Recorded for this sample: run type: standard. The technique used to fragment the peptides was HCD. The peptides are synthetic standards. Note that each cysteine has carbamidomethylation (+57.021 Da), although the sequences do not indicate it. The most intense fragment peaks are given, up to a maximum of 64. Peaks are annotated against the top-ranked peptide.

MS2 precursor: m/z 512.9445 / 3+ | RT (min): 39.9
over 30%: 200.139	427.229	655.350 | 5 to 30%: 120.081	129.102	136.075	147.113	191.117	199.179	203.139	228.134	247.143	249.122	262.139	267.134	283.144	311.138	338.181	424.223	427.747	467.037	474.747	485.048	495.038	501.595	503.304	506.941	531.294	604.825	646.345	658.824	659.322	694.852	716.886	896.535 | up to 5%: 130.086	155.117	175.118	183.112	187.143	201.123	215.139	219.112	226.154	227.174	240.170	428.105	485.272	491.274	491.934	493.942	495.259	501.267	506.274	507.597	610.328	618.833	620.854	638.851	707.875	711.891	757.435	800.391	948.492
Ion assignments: 147.113: y1 +K | 262.139: y2 +D | 948.492: y8 | 474.747: y8(2+) | 531.294: y9(2+) +L | 604.825: y10(2+) +F | 655.350: y11(2+) +T | 711.891: y12(2+) +L | 228.134: b2 +NL | 129.102: y1-18 | 130.086: y1-17 | 646.345: y11-18(2+) | 200.139: a2 | 506.941: precursor-18(3+) | 120.081: immonium F
Likeliest peptide: NLTFLCSRGIIDK
Certainty: 0.99
Also possible: n/a
PTMs: only the fixed ones; Calculated mass: 1535.8130 Da; Backbone bonds with an ion: 7 of 12; Neutral mass: 1535.812 Da; Residues whose order the peaks leave open: C6-I11